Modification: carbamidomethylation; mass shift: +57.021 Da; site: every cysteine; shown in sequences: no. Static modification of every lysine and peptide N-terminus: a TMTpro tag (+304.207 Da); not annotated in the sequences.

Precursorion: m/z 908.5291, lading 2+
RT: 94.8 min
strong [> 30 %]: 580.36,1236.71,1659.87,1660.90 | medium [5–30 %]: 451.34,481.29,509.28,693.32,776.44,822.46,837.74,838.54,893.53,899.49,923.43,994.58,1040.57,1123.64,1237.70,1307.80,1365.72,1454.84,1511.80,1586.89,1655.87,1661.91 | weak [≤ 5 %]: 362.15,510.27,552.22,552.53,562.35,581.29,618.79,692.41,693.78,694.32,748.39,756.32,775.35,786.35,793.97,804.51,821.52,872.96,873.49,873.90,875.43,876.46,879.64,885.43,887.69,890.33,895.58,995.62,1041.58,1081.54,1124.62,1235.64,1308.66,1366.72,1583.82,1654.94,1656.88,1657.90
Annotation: 451.34 y(1) +K; 693.32 y(3) +LE; 822.46 y(4) +E; 893.53 y(5) +A; 1040.57 y(6) +F; 1236.71 y(8) +PV; 1307.80 y(9) +A; 1454.84 y(10) +F; 362.15 b(1) +G; 509.28 b(2) +F; 776.44 b(5) +APV; 923.43 b(6) +F; 994.58 b(7) +A; 1123.64 b(8) +E; 1365.72 b(10) +LE; 804.51 y(4)-H2O; 875.43 y(5)-H2O; 876.46 y(5)-NH3; 481.29 a(2); 552.22 a(3); 748.39 a(5); 895.58 a(6); 580.36 y(2) or b(3); 899.49 parent-H2O^2+; 510.27 b(2) M+1; 995.62 b(7) M+1; 1041.58 y(6) M+1; 1124.62 b(8) M+1; 1237.70 y(8) M+1; 1308.66 y(9) M+1; 1366.72 b(10) M+1
Candidates, best first:
* GFAPVFAELEK	firm, 99%
PTMs: only the fixed ones | Chemical formula: C74[13C]14H136N14[15N]4O22 | Intensity explained: 62% | Bond coverage: 8 of 10 | Precursor neutral mass: 1815.044 Da | Specificity: one end was not made by the enzyme | Residues the ladder does not order: P4-V5, L9-E10

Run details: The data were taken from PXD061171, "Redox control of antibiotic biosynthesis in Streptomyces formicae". The sample originates from Streptomyces formicae. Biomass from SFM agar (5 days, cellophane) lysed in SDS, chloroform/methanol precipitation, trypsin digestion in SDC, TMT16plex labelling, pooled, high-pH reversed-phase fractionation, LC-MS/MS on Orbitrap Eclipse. Sample conditions: material: whole-cell biomass; medium: SFM agar; time: 5 days growth. Digestion: trypsin. How were the spectra acquired? On Orbitrap Eclipse, using CID. MS2 resolution: low (0.5 m/z tolerance).